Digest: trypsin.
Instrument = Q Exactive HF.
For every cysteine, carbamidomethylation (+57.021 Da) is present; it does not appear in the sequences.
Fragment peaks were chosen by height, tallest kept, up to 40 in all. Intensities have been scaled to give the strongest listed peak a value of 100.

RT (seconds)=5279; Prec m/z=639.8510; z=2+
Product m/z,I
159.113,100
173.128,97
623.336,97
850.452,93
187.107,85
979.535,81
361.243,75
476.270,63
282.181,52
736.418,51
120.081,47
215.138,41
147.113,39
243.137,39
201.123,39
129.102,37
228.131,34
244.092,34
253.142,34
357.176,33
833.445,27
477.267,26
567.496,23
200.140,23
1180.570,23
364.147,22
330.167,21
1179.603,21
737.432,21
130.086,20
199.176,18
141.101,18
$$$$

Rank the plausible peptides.
VSLENLFDTLK
Reliability: 99%
Alternative assignments: n/a

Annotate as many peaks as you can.
147.113 y1; 361.243 y3; 476.270 y4; 623.336 y5; 736.418 y6; 850.452 y7; 1179.603 y10; 187.107 b2; 129.102 y1-H2O; 130.086 y1-NH3; 833.445 y7-NH3; 282.181 b3-H2O; 159.113 a2; 173.128 internal-SL-CO; 200.140 internal-NL-CO; 201.123 internal-SL; 215.138 internal-TL; 228.131 internal-NL; 244.092 internal-EN; 330.167 internal-SLE; 357.176 internal-LEN; 364.147 internal-FDT; 120.081 imm F

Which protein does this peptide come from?
Translation initiation factor IF-2 (infB, Q97S57), residues 743 to 753.

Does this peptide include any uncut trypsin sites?
None.

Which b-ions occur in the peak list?
b2.

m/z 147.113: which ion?
The signal at m/z 147.113 is annotated y1: the last residue (K), charge 1+.